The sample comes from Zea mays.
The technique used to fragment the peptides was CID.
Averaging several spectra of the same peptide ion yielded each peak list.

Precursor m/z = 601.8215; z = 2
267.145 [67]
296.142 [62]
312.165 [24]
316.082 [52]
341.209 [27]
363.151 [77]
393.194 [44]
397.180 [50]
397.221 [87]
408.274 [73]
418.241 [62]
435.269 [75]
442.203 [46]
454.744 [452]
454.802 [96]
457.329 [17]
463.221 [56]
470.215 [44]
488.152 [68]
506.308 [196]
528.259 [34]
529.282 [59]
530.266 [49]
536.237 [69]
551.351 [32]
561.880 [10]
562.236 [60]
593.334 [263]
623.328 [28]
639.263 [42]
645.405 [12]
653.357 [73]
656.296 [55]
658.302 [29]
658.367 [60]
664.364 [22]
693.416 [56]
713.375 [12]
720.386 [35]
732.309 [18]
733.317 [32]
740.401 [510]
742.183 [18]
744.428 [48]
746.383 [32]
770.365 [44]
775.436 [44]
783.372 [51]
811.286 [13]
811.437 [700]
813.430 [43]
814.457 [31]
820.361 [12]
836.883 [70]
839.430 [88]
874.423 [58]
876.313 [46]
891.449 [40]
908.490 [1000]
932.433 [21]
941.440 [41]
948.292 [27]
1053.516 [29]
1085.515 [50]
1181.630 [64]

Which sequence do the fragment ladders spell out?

The precursor's neutral mass is 1201.628 Da, given m/z 601.8215 and charge 2+.

y series, read from the C-terminus, starting from water plus a proton (19.018):
y? 435.269: +416.251 = a stretch of undetermined residues
y? 506.308: +71.039 = A
y? 593.334: +87.026 = S
y? 740.401: +147.067 = F
y? 811.437: +71.036 = A
y? 908.490: +97.053 = P
From the end of the y ladder to the whole peptide (MH+): 294.15 = perhaps F + F

Putting the steps together: [294.15 Da]PAFSA[416.251 Da]. This is not a full sequence.

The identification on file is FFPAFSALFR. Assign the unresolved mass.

Gap 294.15 -> FF (294.137)
Gap 416.251 -> LFR (416.254)
Peptide mass: 1201.628 Da (calculated).

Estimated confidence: confident
Labelled peaks: a2+ (267.145) | y7-H2O++ (397.221) | y3-NH3+ (418.241) | y3+ (435.269) | y8++ (454.744) | b4+ (463.221) | y4+ (506.308) | y5+ (593.334) | y6+ (740.401) | y7+ (811.437) | y8-NH3+ (891.449) | y8+ (908.490)